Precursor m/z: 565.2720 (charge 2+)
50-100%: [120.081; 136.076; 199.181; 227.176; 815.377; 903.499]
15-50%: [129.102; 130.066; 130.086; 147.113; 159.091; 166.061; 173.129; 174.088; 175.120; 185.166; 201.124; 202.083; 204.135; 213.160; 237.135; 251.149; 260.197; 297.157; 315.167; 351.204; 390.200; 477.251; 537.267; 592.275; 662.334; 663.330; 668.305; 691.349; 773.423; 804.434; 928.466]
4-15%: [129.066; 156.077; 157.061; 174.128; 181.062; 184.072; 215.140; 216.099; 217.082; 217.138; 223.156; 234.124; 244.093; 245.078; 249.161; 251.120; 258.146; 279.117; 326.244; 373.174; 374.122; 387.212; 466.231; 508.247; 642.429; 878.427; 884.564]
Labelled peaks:
ion	m/z
y1 +K	147.113
y3 +NE	390.200
y4 +F	537.267
y5 +M	668.305
y6 +F	815.377
y7 +I	928.466
y8++ +S	508.247
b2 +NS	202.083
b3 +I	315.167
y1-H2O	129.102
y1-NH3	130.086
y2-H2O	258.146
y3-NH3	373.174
b2-H2O	184.072
b3-H2O	297.157
a2	174.088
Imm-F	120.081
Peptide: NSIFMFNEK - 99%
Monoisotopic mass: 1128.5274 Da; Error: +1.8 ppm; Bonds covered: 7 of 8; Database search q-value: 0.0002

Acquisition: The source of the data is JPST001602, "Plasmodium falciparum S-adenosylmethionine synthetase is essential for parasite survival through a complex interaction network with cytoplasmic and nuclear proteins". Proteins were proteolysed with trypsin. Fragmentation: HCD.